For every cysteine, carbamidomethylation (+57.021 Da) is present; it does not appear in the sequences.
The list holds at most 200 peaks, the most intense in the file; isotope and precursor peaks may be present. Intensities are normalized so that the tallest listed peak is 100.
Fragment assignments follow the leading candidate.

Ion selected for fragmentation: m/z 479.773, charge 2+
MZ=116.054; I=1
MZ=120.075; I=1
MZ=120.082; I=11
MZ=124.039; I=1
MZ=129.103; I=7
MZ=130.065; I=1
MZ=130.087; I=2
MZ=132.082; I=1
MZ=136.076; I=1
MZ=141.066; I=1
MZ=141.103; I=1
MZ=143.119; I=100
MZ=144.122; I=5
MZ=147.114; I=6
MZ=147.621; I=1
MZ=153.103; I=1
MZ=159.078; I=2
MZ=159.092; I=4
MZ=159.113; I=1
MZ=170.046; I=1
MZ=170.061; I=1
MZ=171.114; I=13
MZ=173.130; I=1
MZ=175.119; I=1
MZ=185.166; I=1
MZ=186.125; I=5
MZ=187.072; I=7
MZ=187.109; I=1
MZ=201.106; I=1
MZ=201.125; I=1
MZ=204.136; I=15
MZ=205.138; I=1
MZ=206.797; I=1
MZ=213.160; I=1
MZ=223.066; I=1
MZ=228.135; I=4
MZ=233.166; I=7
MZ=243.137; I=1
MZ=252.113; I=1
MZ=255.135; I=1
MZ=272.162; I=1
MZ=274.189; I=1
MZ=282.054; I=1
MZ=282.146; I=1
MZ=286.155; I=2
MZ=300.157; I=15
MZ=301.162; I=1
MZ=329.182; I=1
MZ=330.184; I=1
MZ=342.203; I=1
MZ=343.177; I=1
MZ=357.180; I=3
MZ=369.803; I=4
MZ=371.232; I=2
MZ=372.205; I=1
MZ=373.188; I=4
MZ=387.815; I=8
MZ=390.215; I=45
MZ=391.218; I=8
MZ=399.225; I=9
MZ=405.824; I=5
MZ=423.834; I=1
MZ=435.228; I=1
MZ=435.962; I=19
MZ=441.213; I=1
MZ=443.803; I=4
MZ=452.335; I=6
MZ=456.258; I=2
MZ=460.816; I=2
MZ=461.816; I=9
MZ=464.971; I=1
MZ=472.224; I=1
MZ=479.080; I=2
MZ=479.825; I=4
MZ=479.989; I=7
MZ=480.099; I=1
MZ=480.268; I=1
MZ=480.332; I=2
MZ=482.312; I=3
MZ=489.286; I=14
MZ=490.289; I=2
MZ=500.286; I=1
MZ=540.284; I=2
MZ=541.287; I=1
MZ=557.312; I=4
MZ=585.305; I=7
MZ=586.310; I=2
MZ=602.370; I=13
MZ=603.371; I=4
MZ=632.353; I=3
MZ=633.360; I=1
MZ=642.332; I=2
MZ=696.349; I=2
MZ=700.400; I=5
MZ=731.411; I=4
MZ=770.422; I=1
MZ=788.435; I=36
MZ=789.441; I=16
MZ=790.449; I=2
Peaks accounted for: 147.114 y1 | 204.136 y2 | 390.215 y3 | 489.286 y4 | 602.370 y5 | 731.411 y6 | 788.435 y7 | 171.114 b2 | 228.135 b3 | 357.180 b4 | 129.103 y1-H2O | 130.087 y1-NH3 | 186.125 y2-H2O | 187.109 y2-NH3 | 372.205 y3-H2O | 373.188 y3-NH3 | 770.422 y7-H2O | 153.103 b2-H2O | 143.119 a2 | 329.182 a4 | 159.078 int(GE-CO) | 185.166 int(LV-CO) | 187.072 int(GE) | 213.160 int(LV) | 243.137 int(EL) | 282.146 int(IGE-H2O) | 286.155 int(VW) | 300.157 int(IGE) | 342.203 int(ELV) | 343.177 int(VWG) | 399.225 int(GELV) | 159.092 imm W | 144.122 a2+i | 205.138 y2+i | 301.162 int(IGE)+i | 391.218 y3+i | 490.289 y4+i | 603.371 y5+i | 789.441 y7+i | 790.449 y7+2i
Putative peptide: GIGELVWGK (0.99)
Modified residues: none
Chemical formula: C45H71N11O12
Calculated mass: 957.5284 Da
Share of listed intensity explained: 71%
From protein: DNA (cytosine-5)-methyltransferase 3A (DNMT3A, Q9Y6K1)
Residues: 291-299
Precursor neutral mass: 957.531 Da

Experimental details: The sample is from Homo sapiens. For these spectra the fragmentation method was HCD.